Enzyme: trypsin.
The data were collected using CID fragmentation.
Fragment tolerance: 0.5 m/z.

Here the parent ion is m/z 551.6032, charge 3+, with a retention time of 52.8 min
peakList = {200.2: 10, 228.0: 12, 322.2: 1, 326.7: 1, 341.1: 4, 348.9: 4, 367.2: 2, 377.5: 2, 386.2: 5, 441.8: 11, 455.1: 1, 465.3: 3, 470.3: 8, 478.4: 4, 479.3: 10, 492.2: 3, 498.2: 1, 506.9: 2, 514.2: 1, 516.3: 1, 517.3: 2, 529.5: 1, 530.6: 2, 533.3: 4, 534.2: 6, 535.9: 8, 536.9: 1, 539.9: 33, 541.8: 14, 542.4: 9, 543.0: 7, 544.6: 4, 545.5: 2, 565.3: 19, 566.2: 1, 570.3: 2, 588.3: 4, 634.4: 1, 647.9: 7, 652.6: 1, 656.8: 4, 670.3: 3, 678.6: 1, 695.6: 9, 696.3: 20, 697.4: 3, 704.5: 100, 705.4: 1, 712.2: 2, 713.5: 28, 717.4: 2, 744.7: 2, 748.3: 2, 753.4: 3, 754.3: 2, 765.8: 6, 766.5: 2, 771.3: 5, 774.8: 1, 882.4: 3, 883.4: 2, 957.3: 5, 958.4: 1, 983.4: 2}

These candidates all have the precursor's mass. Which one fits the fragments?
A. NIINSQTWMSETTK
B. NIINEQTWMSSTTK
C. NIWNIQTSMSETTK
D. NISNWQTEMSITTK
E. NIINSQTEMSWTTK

Candidate A: NIINSQTWMSETTK. Matching b and y ions: 17 for A, 7 for B, 8 for C, 4 for D and 15 for E.

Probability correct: 99%
Marked peaks: a2 200.2; b2 228.0; b3 341.1; b7²⁺ 386.2; y7²⁺ 441.8; b8-H2O²⁺ 470.3; y4 478.4; b8²⁺ 479.3; y8²⁺ 492.2; b9-H2O²⁺ 535.9; b5 542.4; y5 565.3; y5 13C 566.2; b10²⁺ 588.3; y11²⁺ 656.8; b6 670.3; y6 696.3; y6 13C 697.4; y12-H2O²⁺ 704.5; y12²⁺ 713.5; b7-H2O 753.4; b7 771.3; y7 882.4; y7 13C 883.4; b8 957.3; b8 13C 958.4